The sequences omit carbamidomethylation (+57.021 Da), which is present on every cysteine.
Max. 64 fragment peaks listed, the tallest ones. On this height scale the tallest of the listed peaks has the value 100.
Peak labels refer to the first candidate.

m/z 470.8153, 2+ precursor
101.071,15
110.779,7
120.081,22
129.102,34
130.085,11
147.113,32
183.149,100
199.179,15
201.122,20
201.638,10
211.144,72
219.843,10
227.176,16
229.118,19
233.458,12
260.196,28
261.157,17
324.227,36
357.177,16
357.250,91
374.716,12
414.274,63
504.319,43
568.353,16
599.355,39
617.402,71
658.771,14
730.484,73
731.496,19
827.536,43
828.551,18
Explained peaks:
- 120.08: F immonium
- 129.10: y_1-H2O
- 130.09: y_1-NH3
- 147.11: y_1
- 183.15: a_2
- 199.18: int(II-CO)
- 211.14: b_2
- 227.18: int(II)
- 260.20: y_2
- 324.23: b_3
- 357.25: y_3
- 414.27: y_7^2
- 504.32: y_4
- 568.35: int(PIIFP)
- 617.40: y_5
- 730.48: y_6
- 827.54: y_7
Interpretation: IPIIFPLK (0.99)
Formula: C49H81N9O9
Monoisotopic mass: 939.6157 Da
Mass error: +0.3 ppm
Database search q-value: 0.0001
Protein: Protein SPP41 (SPP41, P38904)
Location: 1142-1149
Species: Saccharomyces cerevisiae
Neutral mass: 939.616 Da

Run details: Species sampled: Saccharomyces cerevisiae. Sample details: method: Orbitrap Fusion Lumos, C-terminal FLAG tag dataset. Enzyme: trypsin.